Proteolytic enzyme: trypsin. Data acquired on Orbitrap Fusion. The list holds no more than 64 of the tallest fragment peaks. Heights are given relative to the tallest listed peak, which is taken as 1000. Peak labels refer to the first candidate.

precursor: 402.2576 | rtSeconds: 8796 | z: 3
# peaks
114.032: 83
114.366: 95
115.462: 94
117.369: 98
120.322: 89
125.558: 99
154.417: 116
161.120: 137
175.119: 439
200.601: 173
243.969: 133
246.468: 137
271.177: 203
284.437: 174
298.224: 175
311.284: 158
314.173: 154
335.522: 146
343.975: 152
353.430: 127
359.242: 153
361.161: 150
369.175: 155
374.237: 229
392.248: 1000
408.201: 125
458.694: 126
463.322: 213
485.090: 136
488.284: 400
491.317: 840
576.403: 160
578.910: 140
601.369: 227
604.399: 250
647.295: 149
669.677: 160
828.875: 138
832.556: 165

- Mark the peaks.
  392.25  b1
491.32  b2
175.12  y1
488.28  y4
604.40  b3
601.37  y5
463.32  a2
271.18  y2-NH3
576.40  a3
314.17  LEA internal
359.24  y3

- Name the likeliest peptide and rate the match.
  [+304.2071]-SVLLEAIR [firm, 99%]